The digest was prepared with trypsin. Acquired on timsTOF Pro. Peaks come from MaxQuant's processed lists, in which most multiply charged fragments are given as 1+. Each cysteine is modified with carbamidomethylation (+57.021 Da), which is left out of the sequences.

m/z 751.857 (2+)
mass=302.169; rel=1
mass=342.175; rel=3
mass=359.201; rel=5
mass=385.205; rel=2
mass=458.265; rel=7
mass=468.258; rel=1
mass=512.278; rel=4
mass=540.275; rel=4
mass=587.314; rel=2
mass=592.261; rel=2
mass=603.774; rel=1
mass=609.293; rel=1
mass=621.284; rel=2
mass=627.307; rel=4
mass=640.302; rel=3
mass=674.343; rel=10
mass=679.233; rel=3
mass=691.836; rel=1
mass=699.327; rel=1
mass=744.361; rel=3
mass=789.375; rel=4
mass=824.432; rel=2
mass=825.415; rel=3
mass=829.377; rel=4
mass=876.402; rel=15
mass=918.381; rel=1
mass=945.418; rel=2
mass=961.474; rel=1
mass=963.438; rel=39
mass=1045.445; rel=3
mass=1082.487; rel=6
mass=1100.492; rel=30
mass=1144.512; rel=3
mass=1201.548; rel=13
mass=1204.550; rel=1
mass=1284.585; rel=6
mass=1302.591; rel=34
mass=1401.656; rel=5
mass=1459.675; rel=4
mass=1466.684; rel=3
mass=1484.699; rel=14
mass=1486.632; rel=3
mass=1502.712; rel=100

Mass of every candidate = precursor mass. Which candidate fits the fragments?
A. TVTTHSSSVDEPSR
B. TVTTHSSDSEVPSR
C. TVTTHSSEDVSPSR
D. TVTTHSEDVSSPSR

Candidate B: TVTTHSSDSEVPSR.

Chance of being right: 99%
Annotated peaks:
- parent, 1502.712
- y9, 963.438
- y12, 1302.591
- y10, 1100.492
- y8, 876.402
- y11, 1201.548
- y6, 674.343
- y4, 458.265
- y12-H2O, 1284.585
- y10-H2O, 1082.487
- y13, 1401.656
- y3, 359.201
- b6, 627.307
- y7, 789.375
- b5, 540.275
- a5, 512.278
- b8, 829.377
- b10, 1045.445
- b11, 1144.512
- y3-NH3, 342.175
- y5, 587.314
- y9-H2O, 945.418
- b4-H2O, 385.205
- b12 2+, 621.284
- y11-H2O 2+, 592.261
- b6-H2O, 609.293
- b3, 302.169